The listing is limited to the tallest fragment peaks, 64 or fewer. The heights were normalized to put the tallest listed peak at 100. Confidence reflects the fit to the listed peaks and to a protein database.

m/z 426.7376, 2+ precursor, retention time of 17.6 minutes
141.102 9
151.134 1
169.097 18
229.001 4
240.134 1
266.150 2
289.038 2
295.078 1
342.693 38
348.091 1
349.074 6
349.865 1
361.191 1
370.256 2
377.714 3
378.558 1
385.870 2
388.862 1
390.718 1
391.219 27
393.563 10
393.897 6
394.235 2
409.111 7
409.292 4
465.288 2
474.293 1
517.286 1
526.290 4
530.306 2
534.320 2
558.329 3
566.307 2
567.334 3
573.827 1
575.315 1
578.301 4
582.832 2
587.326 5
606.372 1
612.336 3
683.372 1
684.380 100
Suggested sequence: APPGGRANI 95%
Mods: none
Chemical formula: C36H61N13O11
Calculated mass: 851.4613 Da
Mass error: -0.8 ppm
Share of listed intensity explained: 69%
Bond coverage: 5 of 8
Source protein: Dihydropyrimidinase-related protein 2 (DPYSL2, Q16555)
Position in protein: 560-568
Measured neutral mass: 851.461 Da
Annotation: 141.102 a2 | 169.097 b2 | 266.150 b3 | 342.693 y7 2+ | 361.191 b8 2+ | 391.219 y8 2+ | 530.306 y5 | 587.326 y6 | 684.380 y7

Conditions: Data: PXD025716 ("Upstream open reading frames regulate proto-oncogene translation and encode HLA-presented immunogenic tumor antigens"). This one is from Homo sapiens. HLA class I immunoaffinity purification with pan-HLA antibody W6/32 from CD34-enriched progenitor cells; peptides separated on 25 cm PepMap nano-LC column, 90 min gradient, Orbitrap Fusion Lumos, data-dependent top-speed CID, m/z 400–650. Recorded for this sample: material: CD34-enriched hematopoietic progenitor cells from mobilized blood; clinical group: benign (no hematological malignancy); extract: HLA class I peptides (W6/32 immunoaffinity); method: nano-LC-MS/MS, Orbitrap Fusion Lumos, CID, positive. Protease: none. Spectra were acquired by CID fragmentation.